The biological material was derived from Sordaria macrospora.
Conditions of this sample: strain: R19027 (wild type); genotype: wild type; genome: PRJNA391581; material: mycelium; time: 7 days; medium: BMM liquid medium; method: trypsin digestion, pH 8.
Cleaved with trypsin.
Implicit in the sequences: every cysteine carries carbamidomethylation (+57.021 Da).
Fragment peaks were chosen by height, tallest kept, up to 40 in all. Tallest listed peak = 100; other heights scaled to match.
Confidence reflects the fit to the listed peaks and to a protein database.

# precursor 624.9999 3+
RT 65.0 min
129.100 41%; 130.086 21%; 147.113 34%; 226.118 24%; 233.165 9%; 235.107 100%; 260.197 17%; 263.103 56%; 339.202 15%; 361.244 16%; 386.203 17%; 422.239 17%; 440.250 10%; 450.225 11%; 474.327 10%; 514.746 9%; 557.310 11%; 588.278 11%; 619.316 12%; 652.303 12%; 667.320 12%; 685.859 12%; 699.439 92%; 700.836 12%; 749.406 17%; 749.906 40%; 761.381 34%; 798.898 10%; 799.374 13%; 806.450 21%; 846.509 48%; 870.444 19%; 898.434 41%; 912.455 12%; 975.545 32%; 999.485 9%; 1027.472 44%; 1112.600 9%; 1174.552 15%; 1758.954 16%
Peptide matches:
  DFIKDAAHEFPQLTIK (0.99)
Modified residues: none
Elemental formula: C87H133N21O25
Calculated mass: 1871.9781 Da
Backbone bonds with an ion: 10 of 15
Protein: Mannose-1-phosphate guanyltransferase (SMACR_06963, A0A8S8ZJ48)
Residues: 83-98
Taxon: Sordaria macrospora
Precursor neutral mass: 1871.978 Da
Order not fixed by the main ion series: D1-F2, K4-A7, P11-Q12
Fragment annotation:
y1: 147.113
y2: 260.197
y3: 361.244
y4: 474.327
y6: 699.439
y7: 846.509
y8: 975.545
y9: 1112.600
y13(2+): 749.406
b2: 263.103
b7: 761.381
b8: 898.434
b9: 1027.472
b10: 1174.552
y1-NH3: 130.086
a2: 235.107
a8: 870.444
a9: 999.485
internal PQ: 226.118
internal PQL: 339.202
internal KDAA: 386.203
internal PQLT: 440.250